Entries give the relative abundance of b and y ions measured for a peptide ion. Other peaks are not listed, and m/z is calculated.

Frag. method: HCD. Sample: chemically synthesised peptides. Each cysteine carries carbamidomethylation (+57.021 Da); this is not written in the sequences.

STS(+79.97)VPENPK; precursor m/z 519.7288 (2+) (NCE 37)
147.113,60 y1
189.087,100 b2
244.129,10 y4(2+)
244.166,200 y2
292.656,190 y5(2+)
356.085,20 b3
358.208,120 y3
487.251,50 y4
584.304,1000 y5
683.372,60 y6
850.371,20 y7

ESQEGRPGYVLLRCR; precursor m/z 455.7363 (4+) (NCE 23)
217.082,10 b2
335.150,20 y2
378.546,70 y9(3+)
408.747,10 y6(2+)
430.580,50 y10(3+)
449.587,1000 y11(3+)
490.279,20 y7(2+)
492.602,720 y12(3+)
518.790,30 y8(2+)
535.288,250 y13(3+)
564.298,90 y14(3+)
567.316,190 y9(2+)

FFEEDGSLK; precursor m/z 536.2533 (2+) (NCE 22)
147.113,30 y1
260.197,10 y2
295.144,610 b2
389.185,10 y7(2+)
404.250,50 y4
424.187,80 b3
462.719,110 y8(2+)
519.277,70 y5
553.229,20 b4
648.320,200 y6
668.256,10 b5
777.362,1000 y7
924.431,180 y8

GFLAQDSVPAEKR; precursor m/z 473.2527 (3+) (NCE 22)
205.097,250 b2
300.677,110 y5(2+)
303.214,20 y2
318.181,150 b3
389.218,40 b4
393.727,20 y7(2+)
451.241,90 y8(2+)
515.270,290 y9(2+)
550.788,970 y10(2+)
600.346,230 y5
607.330,1000 y11(2+)
699.415,10 y6
719.336,10 b7
786.447,30 y7
901.474,40 y8

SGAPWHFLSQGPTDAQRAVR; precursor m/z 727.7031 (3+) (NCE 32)
145.061,98 b2
175.119,157 y1
216.098,98 b3
313.151,78 b4
350.714,294 y6(2+)
408.228,20 y7(2+)
499.230,59 b5
507.278,39 y9(2+)
535.789,137 y10(2+)
599.818,59 y11(2+)
636.289,137 b6
643.334,294 y12(2+)
699.876,627 y13(2+)
773.410,1000 y14(2+)
783.357,98 b7
841.940,921 y15(2+)
896.441,98 b8
934.979,294 y16(2+)
983.506,333 y17(2+)
1003.995,20 b19(2+)
1111.532,20 b10

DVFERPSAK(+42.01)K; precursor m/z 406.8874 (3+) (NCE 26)
147.113,40 y1
215.103,50 b2
317.218,20 y2
364.724,40 y6(2+)
429.246,130 y7(2+)
502.780,1000 y8(2+)
552.314,10 y9(2+)
572.340,50 y5

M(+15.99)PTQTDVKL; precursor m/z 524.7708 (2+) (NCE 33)
132.102,140 y1
245.095,480 b2
260.197,1000 y2
346.143,110 b3
359.265,690 y3
402.727,20 y7(2+)
451.253,220 y8(2+)
459.223,50 b8(2+)
474.202,120 b4
474.292,170 y4
575.249,50 b5
575.340,330 y5
690.276,580 b6
703.398,170 y6
789.345,270 b7
804.446,310 y7
901.499,300 y8
917.440,20 b8

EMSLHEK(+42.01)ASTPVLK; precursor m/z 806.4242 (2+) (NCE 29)
147.113,570 y1
260.197,920 y2
261.090,80 b2
348.122,190 b3
359.265,60 y3
456.318,880 y4
484.729,100 b8(2+)
557.366,110 y5
576.325,1000 y10(2+)
598.265,450 b5
632.867,390 y11(2+)
644.398,180 y6
676.383,490 y12(2+)
715.435,330 y7
727.308,260 b6
741.903,230 y13(2+)
885.540,470 y8
897.413,390 b7
968.451,510 b8
1014.583,800 y9
1055.483,220 b9
1151.642,550 y10
1156.530,380 b10
1351.758,80 y12
1352.651,460 b12
1465.736,170 b13

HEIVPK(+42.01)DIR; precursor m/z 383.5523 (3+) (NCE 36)
175.119,350 y1
267.109,780 b2
288.203,1000 y2
335.698,80 y5(2+)
380.193,560 b3
403.230,190 y3
479.261,140 b4
573.336,220 y4
576.314,10 b5
670.388,300 y5

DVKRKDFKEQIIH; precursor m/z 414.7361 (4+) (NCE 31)
156.077,785 y1
215.103,62 b2
269.161,215 y2
314.200,77 b5(2+)
339.866,15 b8(3+)
371.714,77 b6(2+)
382.245,138 y3
382.880,46 b9(3+)
384.224,62 y6(2+)
425.567,15 b10(3+)
438.582,77 y10(3+)
445.248,31 b7(2+)
457.758,338 y7(2+)
463.261,31 b11(3+)
481.281,1000 y11(3+)
499.299,46 b4
509.296,92 b8(2+)
510.303,92 y4
514.303,108 y12(3+)
515.272,31 y8(2+)
579.319,31 y9(2+)
627.394,15 b5
637.846,46 b10(2+)
639.346,123 y5
694.388,62 b11(2+)